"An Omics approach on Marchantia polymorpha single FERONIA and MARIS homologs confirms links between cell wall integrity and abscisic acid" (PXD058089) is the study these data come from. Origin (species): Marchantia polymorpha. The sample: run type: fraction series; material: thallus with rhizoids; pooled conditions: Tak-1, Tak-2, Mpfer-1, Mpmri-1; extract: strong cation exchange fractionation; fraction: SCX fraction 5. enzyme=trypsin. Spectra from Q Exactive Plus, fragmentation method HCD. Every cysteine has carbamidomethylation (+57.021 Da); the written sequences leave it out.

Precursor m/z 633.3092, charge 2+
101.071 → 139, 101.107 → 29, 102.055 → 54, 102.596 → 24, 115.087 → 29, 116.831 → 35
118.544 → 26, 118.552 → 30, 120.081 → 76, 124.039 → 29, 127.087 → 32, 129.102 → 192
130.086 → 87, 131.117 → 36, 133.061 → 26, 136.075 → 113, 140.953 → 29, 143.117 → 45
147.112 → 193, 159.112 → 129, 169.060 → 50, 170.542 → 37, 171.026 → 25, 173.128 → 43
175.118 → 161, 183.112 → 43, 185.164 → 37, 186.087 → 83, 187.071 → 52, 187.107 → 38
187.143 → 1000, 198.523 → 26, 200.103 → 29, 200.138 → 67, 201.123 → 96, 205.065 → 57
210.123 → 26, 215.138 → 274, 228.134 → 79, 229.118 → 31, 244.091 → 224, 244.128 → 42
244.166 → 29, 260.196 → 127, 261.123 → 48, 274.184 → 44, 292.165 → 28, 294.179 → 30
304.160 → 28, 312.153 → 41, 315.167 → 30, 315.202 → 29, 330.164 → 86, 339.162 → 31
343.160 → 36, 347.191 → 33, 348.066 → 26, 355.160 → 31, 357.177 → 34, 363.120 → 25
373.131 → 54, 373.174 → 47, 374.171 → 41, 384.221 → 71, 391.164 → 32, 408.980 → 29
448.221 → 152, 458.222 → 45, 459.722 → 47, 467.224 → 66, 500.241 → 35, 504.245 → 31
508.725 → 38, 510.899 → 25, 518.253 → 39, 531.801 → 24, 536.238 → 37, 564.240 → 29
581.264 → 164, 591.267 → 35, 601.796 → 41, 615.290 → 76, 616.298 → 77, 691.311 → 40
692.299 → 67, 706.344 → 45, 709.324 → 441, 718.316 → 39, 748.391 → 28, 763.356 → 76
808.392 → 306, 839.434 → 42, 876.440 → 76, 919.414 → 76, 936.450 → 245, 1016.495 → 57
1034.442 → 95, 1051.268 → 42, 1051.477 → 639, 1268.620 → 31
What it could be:
1. TLDQVQNYER | 0.99
Calculated mass: 1264.6048 Da; Precursor error: -0.7 ppm; Backbone bonds with an ion: 8 of 9; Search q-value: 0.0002; Taxon: Marchantia polymorpha; Order taken from the database: T1-L2
Interpreted peaks: Q immonium at 101.071, E immonium at 102.055, Y immonium at 136.075, y(1)+ at 175.118, a(2)+ at 187.143, int(QV-CO) at 200.138, int(LD-CO) at 201.123, b(2)+ at 215.138, int(QV) at 228.134, int(LD) at 229.118, int(DQ) at 244.091, y(2)+ at 304.160, b(3)-H2O+ at 312.153, b(3)+ at 330.164, int(DQV) at 343.160, int(LDQ) at 357.177, b(4)+ at 458.222, y(7)-H2O++ at 459.722, y(3)+ at 467.224, y(4)-NH3+ at 564.240, y(4)+ at 581.264, y(5)-H2O+ at 691.311, y(5)-NH3+ at 692.299, y(5)+ at 709.324, y(6)+ at 808.392, y(7)-NH3+ at 919.414, y(7)+ at 936.450, y(8)-NH3+ at 1034.442, y(8)+ at 1051.477